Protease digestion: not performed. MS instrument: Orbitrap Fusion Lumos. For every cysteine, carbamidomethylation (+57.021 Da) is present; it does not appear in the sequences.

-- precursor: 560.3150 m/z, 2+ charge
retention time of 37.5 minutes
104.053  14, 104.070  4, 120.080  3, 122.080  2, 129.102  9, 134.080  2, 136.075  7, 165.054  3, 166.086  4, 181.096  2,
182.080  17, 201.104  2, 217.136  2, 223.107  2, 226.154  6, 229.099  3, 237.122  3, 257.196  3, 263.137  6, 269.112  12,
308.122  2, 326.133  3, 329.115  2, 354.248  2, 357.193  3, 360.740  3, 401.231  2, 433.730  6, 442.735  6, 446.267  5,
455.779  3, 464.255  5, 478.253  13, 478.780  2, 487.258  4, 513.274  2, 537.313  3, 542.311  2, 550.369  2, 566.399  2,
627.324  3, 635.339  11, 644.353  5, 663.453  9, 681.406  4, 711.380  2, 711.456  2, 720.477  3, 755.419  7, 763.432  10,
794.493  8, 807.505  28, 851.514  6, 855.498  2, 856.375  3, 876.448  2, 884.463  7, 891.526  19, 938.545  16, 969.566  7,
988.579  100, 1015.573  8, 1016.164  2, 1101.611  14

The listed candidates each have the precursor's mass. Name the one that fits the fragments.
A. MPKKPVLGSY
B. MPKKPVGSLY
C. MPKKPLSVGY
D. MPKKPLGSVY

Choose A, MPKKPVLGSY. Matches among the b and y ions: 14 for A, 10 for B, 9 for C and 9 for D.

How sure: 99%
Peak labels: 182.080 (y1+) | 269.112 (y2+) | 326.133 (y3+) | 635.339 (y6+) | 763.432 (y7+) | 891.526 (y8+) | 446.267 (y8++) | 988.579 (y9+) | 229.099 (b2+) | 357.193 (b3+) | 681.406 (b6+) | 794.493 (b7+) | 851.514 (b8+) | 938.545 (b9+) | 308.122 (y3-H2O+) | 201.104 (a2+) | 226.154 (PK internal) | 257.196 (KK internal) | 354.248 (PKK internal) | 550.369 (PKKPV internal) | 663.453 (PKKPVL internal) | 104.053 (imm(M)) | 136.075 (imm(Y))
Probably co-isolated: MLRPEKEAF/2 at m/z 560.79, with 166.086 (y1+) | 237.122 (y2+) | 401.231 (b3+) | 627.324 (b5+) | 755.419 (b6+) | 876.448 (y7+) | 884.463 (b7+)